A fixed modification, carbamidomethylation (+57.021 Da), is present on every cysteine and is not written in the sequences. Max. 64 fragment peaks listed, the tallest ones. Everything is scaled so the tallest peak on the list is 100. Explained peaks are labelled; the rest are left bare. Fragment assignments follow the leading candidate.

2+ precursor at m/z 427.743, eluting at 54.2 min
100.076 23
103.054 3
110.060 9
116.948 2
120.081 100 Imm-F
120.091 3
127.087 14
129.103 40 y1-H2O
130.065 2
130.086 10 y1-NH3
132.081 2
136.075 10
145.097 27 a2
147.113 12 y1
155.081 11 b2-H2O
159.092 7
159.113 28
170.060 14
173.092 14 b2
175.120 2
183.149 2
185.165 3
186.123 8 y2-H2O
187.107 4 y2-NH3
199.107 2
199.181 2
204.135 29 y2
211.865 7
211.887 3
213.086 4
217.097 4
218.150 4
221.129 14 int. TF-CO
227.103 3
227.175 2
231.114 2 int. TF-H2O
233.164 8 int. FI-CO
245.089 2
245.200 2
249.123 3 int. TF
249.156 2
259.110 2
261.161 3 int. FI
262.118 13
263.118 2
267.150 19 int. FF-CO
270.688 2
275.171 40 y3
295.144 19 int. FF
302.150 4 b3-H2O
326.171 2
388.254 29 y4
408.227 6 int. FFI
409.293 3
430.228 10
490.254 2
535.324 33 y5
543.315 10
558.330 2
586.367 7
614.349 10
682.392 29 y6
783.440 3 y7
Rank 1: ATFFIAGK
P(correct): 99%
Could also be: -
Intensity explained: 68%
Bonds covered: 7 of 7
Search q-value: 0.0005
Species: Clostridioides difficile
Observed mass: 853.471 Da
Residues the ladder does not order: none

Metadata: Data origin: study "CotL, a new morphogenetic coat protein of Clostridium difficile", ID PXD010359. The sample was taken from Clostridioides difficile 630. Sample details: strain: 630; material: spores; extract: total spore proteins, urea 8 M. Digestion protease: trypsin. The fragmentation method was HCD, and the measurements were made on Q Exactive HF.